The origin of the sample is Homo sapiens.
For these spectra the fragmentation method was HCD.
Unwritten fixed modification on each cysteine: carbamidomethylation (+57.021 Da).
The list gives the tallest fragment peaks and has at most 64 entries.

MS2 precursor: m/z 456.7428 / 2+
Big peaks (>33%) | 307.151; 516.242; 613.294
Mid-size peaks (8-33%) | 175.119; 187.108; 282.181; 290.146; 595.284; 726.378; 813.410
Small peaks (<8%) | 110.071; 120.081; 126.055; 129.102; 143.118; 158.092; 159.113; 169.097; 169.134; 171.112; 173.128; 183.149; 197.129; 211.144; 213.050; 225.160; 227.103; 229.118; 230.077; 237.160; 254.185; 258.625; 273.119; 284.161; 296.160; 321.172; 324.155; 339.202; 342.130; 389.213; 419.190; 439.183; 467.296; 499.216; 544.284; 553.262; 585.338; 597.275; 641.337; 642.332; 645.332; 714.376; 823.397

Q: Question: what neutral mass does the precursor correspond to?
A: A neutral mass of 911.471 Da follows from (m/z − 1.00728) × 2.

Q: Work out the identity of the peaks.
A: y1-NH3 (158.09); a2 (159.11); b2-H2O (169.10); y1 (175.12); int. LP-CO (183.15); b2 (187.11); int. LP (211.14); int. PE (227.10); y4(2+) (258.63); y2-NH3 (273.12); b3-H2O (282.18); y2 (290.15); y5(2+) (307.15); int. PPE (324.16); int. PED (342.13); y3 (419.19); int. PPED (439.18); y4-NH3 (499.22); y4 (516.24); y5-H2O (595.28); y5 (613.29); y6 (726.38); y7 (813.41)

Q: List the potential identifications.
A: VSLPPEDR
Est. probability: 0.99

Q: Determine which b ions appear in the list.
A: b2.